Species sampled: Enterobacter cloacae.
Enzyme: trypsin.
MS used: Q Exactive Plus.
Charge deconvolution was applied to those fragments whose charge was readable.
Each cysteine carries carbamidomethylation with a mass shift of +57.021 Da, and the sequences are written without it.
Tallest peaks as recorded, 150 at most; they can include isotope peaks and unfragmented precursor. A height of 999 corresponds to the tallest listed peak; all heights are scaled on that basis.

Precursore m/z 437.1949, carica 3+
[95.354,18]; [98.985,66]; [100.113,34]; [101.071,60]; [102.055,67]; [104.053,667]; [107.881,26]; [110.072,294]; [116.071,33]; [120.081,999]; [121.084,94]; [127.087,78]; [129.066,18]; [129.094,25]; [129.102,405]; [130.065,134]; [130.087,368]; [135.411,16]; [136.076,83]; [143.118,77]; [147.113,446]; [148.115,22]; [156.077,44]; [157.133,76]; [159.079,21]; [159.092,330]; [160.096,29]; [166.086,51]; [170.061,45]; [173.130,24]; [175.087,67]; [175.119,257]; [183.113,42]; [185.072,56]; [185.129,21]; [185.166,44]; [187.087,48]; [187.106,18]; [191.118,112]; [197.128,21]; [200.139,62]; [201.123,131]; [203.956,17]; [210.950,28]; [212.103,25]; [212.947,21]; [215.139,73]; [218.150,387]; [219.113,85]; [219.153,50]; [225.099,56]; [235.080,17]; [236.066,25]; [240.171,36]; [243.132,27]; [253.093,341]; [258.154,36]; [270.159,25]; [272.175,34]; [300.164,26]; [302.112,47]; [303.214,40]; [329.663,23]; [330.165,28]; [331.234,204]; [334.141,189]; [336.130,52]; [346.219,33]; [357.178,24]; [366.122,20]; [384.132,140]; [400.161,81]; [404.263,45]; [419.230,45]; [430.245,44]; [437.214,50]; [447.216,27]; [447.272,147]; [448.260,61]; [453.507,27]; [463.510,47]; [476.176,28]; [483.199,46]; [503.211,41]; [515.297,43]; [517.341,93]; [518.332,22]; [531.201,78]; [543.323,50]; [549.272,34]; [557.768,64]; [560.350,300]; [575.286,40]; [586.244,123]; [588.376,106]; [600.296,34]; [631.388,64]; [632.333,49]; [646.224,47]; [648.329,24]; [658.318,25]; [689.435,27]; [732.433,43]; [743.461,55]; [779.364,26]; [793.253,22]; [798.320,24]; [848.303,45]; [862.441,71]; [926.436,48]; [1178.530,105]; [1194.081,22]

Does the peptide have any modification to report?
Reportable modification: yes; oxidation on M5.

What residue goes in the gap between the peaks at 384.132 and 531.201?
The gap comes to 147.069. The residue that fits is phenylalanine (F), residue mass 147.068.

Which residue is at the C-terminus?
K = lysine.

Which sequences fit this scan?
  MDHFM(+15.99)DWLAK 98%

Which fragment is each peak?
- Imm-M, 104.053
- Imm-H, 110.072
- Imm-F, 120.081
- Imm-F isotope, 121.084
- y1-18, 129.102
- y1-17, 130.087
- y1, 147.113
- y1 isotope, 148.115
- internal LA-28, 157.133
- Imm-W, 159.092
- Imm-W isotope, 160.096
- internal LA, 185.129
- y2-18, 200.139
- y2-17, 201.123
- y2, 218.150
- y2 isotope, 219.153
- internal DH-28, 225.099
- internal DH, 253.093
- internal DW, 302.112
- y3, 331.234
- b3-18, 366.122
- b3, 384.132
- internal DHF, 400.161
- b4, 531.201
- y5, 632.333
- y6, 779.364
- b6, 793.253
- y7-64, 862.441
- y7, 926.436
- y9, 1178.530

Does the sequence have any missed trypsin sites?
None were missed.

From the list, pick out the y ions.
y1, y2, y3, y5, y6, y7 and y9.

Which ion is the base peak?
Peak m/z 120.081 -> Imm-F: the immonium ion of phenylalanine.